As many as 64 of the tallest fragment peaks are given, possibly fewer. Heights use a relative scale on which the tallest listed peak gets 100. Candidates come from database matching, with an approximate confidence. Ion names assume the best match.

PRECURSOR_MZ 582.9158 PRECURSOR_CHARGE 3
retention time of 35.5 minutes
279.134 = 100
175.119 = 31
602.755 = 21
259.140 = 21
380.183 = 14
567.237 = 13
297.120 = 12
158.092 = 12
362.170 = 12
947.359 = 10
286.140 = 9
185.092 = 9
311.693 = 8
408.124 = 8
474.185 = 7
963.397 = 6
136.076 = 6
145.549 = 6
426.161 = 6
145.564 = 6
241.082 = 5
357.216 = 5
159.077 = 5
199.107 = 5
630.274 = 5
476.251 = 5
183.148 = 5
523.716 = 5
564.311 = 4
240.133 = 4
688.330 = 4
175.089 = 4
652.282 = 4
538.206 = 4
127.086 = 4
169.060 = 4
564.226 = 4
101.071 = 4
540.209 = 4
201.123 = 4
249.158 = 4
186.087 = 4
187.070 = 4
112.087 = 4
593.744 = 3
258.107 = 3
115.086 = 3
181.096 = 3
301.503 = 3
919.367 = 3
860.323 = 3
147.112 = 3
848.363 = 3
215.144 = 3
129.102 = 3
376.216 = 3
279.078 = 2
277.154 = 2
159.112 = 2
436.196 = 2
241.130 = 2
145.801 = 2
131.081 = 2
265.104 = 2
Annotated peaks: 175.12 -> y1+ +R; 436.20 -> y3+ +TC[Carbamidomethyl]; 630.27 -> y4+ +H[Carbamidomethyl]; 860.32 -> y6+ +DD; 947.36 -> y7+ +S; 474.19 -> y7++; 523.72 -> y8++ +V; 567.24 -> y9++ +S; 602.76 -> y10++ +A; 652.28 -> y11++ +V; 187.07 -> b2+ +EG; 158.09 -> y1-NH3+; 593.74 -> y10-H2O++; 169.06 -> b2-H2O+; 297.12 -> b3-H2O+; 426.16 -> b4-H2O+; 159.08 -> a2+; 101.07 -> Q immonium; 112.09 -> R-NH3 immonium
Leading candidate: EGQEVASVSDDH[Carbamidomethyl]TC[Carbamidomethyl]R [90%]
PTMs: carbamidomethylation on H12 and carbamidomethylation on C14
Error: -1.1 ppm
Intensity explained: 32%
Backbone bonds with an ion: 10 of 14
Organism: Gallus gallus
Order not fixed by the main ion series: E1-G2, Q3-E4, T13-C14

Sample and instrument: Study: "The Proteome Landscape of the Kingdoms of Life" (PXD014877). Sample details: organism: Gallus gallus; fraction: high-pH fraction 7. The digesting enzyme was trypsin. The instrument in this experiment was Q Exactive; ions were fragmented by HCD.